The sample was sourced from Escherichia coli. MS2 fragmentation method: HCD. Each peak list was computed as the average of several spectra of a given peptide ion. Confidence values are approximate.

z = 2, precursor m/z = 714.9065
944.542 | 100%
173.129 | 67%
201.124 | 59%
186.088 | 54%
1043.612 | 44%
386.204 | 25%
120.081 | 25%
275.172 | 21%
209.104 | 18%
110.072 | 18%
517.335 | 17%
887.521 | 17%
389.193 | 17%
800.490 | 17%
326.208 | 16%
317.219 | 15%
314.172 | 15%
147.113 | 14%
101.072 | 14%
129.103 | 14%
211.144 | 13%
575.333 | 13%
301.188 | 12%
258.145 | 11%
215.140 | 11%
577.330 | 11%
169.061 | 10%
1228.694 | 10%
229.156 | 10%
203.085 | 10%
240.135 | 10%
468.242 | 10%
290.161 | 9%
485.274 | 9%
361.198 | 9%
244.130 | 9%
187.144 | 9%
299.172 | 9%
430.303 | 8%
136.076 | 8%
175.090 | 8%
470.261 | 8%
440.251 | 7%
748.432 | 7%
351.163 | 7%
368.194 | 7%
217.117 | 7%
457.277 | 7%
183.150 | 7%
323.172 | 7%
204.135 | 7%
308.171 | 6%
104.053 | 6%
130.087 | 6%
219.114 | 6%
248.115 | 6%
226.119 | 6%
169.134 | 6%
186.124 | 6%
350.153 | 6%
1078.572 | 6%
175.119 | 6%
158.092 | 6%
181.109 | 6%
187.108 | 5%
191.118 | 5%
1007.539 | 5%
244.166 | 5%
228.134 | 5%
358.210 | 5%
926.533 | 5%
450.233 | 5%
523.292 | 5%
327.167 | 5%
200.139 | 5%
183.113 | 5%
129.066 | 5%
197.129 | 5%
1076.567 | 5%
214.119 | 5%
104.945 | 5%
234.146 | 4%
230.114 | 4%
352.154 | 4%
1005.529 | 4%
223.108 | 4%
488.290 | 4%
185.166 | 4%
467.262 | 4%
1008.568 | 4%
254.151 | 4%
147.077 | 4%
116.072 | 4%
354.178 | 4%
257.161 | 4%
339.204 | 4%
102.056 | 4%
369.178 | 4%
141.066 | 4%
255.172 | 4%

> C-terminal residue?
Lysine, written K.

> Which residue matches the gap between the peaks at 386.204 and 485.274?
They sit 99.070 apart, and that matches valine (V) (residue mass 99.068).

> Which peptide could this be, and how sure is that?
SLGQVGSSPVSLGLK
Probability: 98%

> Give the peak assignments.
944.542: y10
173.129: a2
201.124: b2
186.088: internal GQ
1043.612: y11
386.204: b4
517.335: y5
887.521: y9
800.490: y8
317.219: y3
147.113: y1
101.072: Q immonium
129.103: y1-H2O
258.145: b3
577.330: y12-H2O(2+)
1228.694: y13
240.135: b3-H2O
468.242: b5-NH3
485.274: b5
244.130: internal VGS
299.172: internal LGQ
430.303: y4
368.194: b4-H2O
457.277: a5
130.087: y1-NH3
226.119: internal VGS-H2O
169.134: internal PV-CO
158.092: internal GQ-CO
187.108: internal VS
228.134: internal QV
358.210: a4
926.533: y10-H2O
200.139: internal QV-CO
183.113: b2-H2O
197.129: internal PV
467.262: b5-H2O
369.178: b4-NH3